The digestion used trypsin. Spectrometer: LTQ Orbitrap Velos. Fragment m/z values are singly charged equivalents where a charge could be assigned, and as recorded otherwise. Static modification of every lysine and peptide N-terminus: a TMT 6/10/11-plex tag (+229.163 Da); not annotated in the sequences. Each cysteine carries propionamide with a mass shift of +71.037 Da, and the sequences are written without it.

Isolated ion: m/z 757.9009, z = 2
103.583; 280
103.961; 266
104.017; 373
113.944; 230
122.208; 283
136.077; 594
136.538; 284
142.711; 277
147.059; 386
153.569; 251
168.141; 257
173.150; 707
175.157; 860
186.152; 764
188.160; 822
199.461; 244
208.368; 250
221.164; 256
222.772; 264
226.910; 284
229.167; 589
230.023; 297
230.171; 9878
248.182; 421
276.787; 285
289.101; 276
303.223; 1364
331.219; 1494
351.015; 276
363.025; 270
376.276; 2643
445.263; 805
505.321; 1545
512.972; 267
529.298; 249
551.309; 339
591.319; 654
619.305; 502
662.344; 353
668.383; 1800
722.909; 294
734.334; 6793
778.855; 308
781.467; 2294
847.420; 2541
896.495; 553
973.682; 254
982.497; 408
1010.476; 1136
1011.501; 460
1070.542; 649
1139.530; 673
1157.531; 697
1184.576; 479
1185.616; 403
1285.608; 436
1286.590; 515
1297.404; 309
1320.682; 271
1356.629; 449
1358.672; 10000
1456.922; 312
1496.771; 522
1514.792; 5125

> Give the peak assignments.
m/z 376.276: y1 +K
m/z 505.321: y2 +E
m/z 668.383: y3 +Y
m/z 781.467: y4 +L
m/z 896.495: y5 +D
m/z 1070.542: y6 +C
m/z 1184.576: y7 +N
m/z 331.219: b1 +T
m/z 445.263: b2 +N
m/z 619.305: b3 +C
m/z 734.334: b4 +D
m/z 847.420: b5 +L
m/z 1010.476: b6 +Y
m/z 1139.530: b7 +E
m/z 303.223: a1
m/z 591.319: a3
m/z 1514.792: parent
m/z 136.077: Y immonium
m/z 230.171: cleaved tag

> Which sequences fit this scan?
1. TNCDLYEK (near certain, 99%)

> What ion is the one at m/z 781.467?
The peak at m/z 781.467 belongs to y4, i.e. the last 4 residues (LYEK), charge 1+.